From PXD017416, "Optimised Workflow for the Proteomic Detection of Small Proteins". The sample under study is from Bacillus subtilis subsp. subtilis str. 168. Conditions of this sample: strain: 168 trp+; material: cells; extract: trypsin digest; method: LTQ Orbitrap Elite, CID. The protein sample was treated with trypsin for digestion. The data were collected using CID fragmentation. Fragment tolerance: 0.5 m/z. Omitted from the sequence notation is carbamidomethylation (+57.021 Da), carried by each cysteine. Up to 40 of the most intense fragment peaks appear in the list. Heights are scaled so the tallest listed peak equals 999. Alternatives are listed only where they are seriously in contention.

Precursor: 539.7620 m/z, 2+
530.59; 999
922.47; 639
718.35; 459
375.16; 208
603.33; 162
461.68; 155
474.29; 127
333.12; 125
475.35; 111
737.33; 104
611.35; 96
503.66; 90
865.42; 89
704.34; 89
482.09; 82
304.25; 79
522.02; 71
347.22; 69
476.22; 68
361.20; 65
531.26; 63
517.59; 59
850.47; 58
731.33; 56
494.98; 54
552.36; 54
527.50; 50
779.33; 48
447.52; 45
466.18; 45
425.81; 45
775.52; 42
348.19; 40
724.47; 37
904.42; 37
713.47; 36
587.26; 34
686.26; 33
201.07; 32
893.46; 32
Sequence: GVGFDEVAER 99%
Error: +0.3 ppm; Explained intensity: 70%; Backbone bonds with an ion: 7 of 9; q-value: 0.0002; From protein: Uncharacterized HTH-type transcriptional regulator YugG (yugG, O05236); Species: Bacillus subtilis; Measured neutral mass: 1077.509 Da; Stretches of unproven order: G1-V2, E9-R10
Labelled peaks: {"y(2)": 304.25, "a(4)": 333.12, "b(4)": 361.20, "y(3)": 375.16, "y(8)²⁺": 461.68, "y(4)": 474.29, "b(5)": 476.22, "p-H2O²⁺": 530.59, "b(6)-H2O": 587.26, "y(5)": 603.33, "b(7)-H2O": 686.26, "b(7)": 704.34, "y(6)": 718.35, "b(8)": 775.52, "y(7)": 865.42, "y(8)": 922.47}